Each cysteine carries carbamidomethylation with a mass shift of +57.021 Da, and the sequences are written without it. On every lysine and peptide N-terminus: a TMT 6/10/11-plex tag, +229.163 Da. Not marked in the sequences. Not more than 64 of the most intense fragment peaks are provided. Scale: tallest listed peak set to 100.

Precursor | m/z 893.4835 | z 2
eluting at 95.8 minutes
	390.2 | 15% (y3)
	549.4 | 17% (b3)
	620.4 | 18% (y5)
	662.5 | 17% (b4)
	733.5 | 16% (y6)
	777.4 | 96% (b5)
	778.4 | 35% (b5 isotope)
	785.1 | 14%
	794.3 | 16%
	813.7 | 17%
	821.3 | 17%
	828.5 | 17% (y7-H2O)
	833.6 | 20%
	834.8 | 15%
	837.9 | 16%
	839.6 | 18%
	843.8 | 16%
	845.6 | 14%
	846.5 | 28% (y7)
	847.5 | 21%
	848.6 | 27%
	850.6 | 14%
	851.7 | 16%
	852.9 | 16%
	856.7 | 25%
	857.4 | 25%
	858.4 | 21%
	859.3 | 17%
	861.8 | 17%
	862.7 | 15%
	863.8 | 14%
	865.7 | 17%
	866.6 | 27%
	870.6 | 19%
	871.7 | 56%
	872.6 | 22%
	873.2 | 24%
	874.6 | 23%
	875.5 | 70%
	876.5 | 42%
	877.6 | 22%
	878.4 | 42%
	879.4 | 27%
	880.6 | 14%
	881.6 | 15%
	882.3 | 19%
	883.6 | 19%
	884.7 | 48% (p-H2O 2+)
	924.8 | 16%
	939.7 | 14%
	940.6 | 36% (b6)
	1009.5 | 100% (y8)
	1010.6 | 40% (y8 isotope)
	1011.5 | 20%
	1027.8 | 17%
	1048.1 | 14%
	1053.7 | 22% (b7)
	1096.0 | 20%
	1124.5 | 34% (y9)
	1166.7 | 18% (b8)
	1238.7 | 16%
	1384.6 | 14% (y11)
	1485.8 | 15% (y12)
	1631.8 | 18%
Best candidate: ATFLDYLLTESQR
Posterior probability: 0.99
Modified residues: only the fixed ones | Chemical formula: C78[13C]4H129N18[15N]O25 | Precursor error: +0.7 ppm | Explained intensity: 37% | Backbone bonds with an ion: 9 of 12 | Species: Synechococcus elongatus | Cleavage: one end was not made by the enzyme

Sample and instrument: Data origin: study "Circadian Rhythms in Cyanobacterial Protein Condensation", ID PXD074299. The specimen is from Synechococcus elongatus PCC 7942 = FACHB-805. The sample: strain: PCC 7942; time: dawn; extract: insoluble pellet fraction. Cleaved with trypsin. Data were collected with CID fragmentation on Orbitrap Fusion Lumos. Fragments were measured at unit resolution, so match them within 0.5 m/z.